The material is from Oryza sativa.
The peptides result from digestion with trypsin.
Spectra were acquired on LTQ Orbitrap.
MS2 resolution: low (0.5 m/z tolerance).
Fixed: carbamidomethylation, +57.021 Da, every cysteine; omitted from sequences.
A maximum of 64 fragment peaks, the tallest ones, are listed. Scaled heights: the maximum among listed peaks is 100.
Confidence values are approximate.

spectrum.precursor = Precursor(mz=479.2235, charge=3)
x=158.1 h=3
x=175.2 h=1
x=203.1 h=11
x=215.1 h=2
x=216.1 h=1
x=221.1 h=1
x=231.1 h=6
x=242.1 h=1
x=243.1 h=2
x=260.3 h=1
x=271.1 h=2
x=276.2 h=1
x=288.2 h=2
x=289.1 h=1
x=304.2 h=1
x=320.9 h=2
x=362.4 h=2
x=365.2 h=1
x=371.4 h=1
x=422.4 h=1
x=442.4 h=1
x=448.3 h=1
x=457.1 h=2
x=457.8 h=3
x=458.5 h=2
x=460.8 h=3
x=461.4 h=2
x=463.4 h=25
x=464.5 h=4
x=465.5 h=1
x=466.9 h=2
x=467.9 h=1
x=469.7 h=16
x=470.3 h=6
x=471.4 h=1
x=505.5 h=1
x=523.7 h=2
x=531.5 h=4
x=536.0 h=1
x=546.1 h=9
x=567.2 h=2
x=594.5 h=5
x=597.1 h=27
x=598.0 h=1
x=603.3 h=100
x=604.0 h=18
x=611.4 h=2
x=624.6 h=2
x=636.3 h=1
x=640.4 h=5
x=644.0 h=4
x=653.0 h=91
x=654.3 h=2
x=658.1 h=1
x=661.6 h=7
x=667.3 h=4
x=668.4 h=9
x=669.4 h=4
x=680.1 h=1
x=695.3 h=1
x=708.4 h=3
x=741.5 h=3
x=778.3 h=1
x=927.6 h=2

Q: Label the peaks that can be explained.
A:
* 603.3 = y(9)^2
* 653.0 = y(10)^2
* 203.1 = a(2)
* 546.1 = y(8)^2
* 231.1 = b(2)
* 640.4 = y(5)
* 594.5 = y(9)-H2O^2
* 644.0 = y(10)-H2O^2
* 741.5 = y(6)
* 320.9 = y(5)^2
* 362.4 = y(3)

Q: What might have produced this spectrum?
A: MVDYWTYDSKK
Assignment confidence: 0.99

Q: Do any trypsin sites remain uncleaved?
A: Yes, 1: after K10.

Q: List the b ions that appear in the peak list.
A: b2.

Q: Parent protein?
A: ubiquitinyl hydrolase 1 (LOC_Os11g36470, Q2R2A3), residues 184 to 194; it is shared, with other genes numbering 5.